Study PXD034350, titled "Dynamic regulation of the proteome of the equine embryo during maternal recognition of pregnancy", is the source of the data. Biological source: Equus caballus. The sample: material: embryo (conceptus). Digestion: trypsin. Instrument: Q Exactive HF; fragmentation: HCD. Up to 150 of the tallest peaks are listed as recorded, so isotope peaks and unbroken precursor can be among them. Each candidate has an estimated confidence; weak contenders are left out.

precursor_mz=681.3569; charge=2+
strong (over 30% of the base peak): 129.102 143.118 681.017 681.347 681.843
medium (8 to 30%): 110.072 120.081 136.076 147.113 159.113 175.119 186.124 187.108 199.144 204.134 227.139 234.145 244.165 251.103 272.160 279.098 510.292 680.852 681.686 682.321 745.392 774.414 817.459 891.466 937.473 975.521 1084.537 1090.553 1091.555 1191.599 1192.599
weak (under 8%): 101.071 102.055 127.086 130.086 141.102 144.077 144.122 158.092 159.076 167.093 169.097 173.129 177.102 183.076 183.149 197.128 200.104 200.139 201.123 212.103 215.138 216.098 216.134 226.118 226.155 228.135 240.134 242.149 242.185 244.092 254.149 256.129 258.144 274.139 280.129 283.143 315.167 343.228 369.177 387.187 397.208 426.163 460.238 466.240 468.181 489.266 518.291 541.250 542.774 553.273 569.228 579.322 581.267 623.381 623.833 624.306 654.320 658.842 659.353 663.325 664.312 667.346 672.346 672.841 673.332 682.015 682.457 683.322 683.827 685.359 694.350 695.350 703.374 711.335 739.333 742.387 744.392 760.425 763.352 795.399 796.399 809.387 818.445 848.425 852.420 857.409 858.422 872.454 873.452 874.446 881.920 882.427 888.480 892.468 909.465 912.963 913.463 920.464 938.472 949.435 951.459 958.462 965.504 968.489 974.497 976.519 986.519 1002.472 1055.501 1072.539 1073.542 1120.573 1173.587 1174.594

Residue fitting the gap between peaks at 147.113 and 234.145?
Gap of 87.032 observed, consistent with residue mass 87.032 for serine (S).

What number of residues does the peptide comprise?
Residues: 12.

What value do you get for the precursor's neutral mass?
M = (m/z − 1.00728) × 2 = 1360.699 Da.

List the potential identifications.
(cam)-ITDSAGHILYSK
Estimated probability: 85%
Also possible: something unlisted 15%

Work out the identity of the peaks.
147.113 is y1 +K; 234.145 is y2 +S; 397.208 is y3 +Y; 510.292 is y4 +L; 623.381 is y5 +I; 817.459 is y7 +GH; 975.521 is y9 +SA; 1090.553 is y10 +D; 1191.599 is y11 +T; 272.160 is b2 +(cam)-IT; 387.187 is b3 +D; 739.333 is b7; 852.420 is b8 +I; 965.504 is b9 +L; 129.102 is y1-H2O; 130.086 is y1-NH3; 216.134 is y2-H2O; 1072.539 is y10-H2O; 1173.587 is y11-H2O; 254.149 is b2-H2O; 369.177 is b3-H2O; 143.118 is a1; 244.165 is a2; 672.346 is p-H2O^2+; 216.098 is internal SAG; 110.072 is immonium H; 136.076 is immonium Y; 144.122 is a1 13C; 976.519 is y9 13C; 1073.542 is y10-H2O 13C; 1091.555 is y10 13C; 1174.594 is y11-H2O 13C; 1192.599 is y11 13C

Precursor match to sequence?
The calculated m/z is 681.3566, so the error is +0.4 ppm.

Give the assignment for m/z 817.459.
The ion y7 gives the peak at m/z 817.459; it corresponds to the last 7 residues (GHILYSK), charge 1+.